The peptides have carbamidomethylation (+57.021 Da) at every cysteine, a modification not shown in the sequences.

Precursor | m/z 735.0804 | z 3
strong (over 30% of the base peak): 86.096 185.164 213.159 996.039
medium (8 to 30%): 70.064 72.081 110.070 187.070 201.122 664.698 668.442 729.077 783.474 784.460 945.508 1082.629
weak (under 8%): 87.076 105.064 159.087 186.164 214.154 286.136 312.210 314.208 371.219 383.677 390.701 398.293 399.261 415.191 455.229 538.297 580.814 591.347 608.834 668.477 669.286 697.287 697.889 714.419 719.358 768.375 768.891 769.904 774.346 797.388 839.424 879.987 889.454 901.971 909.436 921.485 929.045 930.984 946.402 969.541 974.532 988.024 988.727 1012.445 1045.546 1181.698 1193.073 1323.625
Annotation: y(4) 399.26, y(6) 668.44, y(7) 783.47, y(8) 969.54, y(9) 1082.63, y(10) 1181.70, y(10)++ 591.35, y(17)++ 945.51, y(18)++ 996.04, b(2) 213.16, b(3) 314.21, b(9) 909.44, b(9)++ 455.23, y(15)-NH3++ 879.99, b(12)-H2O++ 608.83, a(2) 185.16, prec-H2O+++ 729.08, internal VT 201.12, imm(P) 70.06, imm(V) 72.08, imm(L/I) 86.10, imm(H) 110.07
Peptide candidates:
  LVTGGTENHLVLWDLRPLGL (confidence 0.90)
Modifications: none; Theoretical neutral mass: 2202.2161 Da; Matched intensity: 67%; Bond coverage: 9 of 19; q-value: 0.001; From protein: Serine hydroxymethyltransferase (L484_026837, W9RUJ2)

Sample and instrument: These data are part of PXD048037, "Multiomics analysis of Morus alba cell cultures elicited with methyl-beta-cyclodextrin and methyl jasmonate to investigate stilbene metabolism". Taxonomy: Morus alba. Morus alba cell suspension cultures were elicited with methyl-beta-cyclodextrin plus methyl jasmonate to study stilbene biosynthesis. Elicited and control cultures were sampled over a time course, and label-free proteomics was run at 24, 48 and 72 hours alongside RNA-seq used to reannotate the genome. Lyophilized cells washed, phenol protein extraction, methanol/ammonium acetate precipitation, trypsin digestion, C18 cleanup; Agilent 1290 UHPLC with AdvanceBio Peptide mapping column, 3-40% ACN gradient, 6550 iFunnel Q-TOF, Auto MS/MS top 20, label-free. Conditions of this sample: material: suspension culture cells; extract: total protein, phenol extraction, tryptic digest; time: 24 h. Protease used: trypsin. Instrument: 6550 iFunnel Q-TOF LC/MS; fragmentation: CID.